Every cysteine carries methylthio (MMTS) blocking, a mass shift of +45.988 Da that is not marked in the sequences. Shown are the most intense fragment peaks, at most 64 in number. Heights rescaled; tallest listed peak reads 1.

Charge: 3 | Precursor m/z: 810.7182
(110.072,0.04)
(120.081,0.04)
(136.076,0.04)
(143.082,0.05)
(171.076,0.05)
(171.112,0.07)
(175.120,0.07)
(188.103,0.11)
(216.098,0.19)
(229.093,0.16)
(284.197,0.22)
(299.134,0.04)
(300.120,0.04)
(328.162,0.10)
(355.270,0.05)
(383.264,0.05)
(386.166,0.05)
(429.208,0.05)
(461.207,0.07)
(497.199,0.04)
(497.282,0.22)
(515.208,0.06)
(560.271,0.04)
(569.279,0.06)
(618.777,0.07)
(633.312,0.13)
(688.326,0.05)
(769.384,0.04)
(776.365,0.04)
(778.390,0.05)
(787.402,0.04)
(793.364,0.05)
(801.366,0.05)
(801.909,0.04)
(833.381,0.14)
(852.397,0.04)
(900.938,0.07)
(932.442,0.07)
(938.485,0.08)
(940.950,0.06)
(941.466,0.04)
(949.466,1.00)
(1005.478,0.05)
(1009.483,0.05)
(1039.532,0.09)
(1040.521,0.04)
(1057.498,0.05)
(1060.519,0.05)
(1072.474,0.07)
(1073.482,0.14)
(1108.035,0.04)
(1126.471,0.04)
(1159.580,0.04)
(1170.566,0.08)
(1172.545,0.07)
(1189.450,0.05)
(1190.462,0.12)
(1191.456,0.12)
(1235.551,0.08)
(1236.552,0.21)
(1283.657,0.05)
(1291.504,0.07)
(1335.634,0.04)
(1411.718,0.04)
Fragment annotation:
imm. H 110.07
imm. Y 136.08
y1 175.12
a2 188.10
b2 216.10
b3-H2O 299.13
b3-NH3 300.12
b4-H2O 386.17
b5-H2O 515.21
y4 569.28
y14++ 852.40
y15++ 900.94
y8 938.49
y16-NH3++ 940.95
y16++ 949.47
y17-NH3++ 1005.48
y9 1039.53
y18++ 1057.50
y19++ 1108.04
y10 1170.57
y11 1283.66
y12 1411.72
Leading candidate: NTTSEPPEYQLMTGAQIHQER (near certain)
Theoretical neutral mass: 2429.1281 Da
Bonds covered: 12 of 20
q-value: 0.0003
Protein: Translation initiation factor IF-3, mitochondrial (Mtif3, B0BNE9)
Location: 117-137
Species: Rattus norvegicus
Neutral mass: 2429.133 Da
Probable co-eluting peptide: VALVYGQM(ox)NEPPGAR, charge 2, m/z 809.40; its peaks: b2 171.11, b3 284.20, b4 383.26, y5 497.28, y11 1235.55

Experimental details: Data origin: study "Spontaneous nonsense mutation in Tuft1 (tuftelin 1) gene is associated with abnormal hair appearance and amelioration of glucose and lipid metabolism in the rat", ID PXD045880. The sample is from Rattus norvegicus. Conditions of this sample: strain: BXH6 recombinant inbred; material: liver; genotype: wild type. The protease here was trypsin. Fragment spectra were generated by HCD and measured on Orbitrap Exploris 480.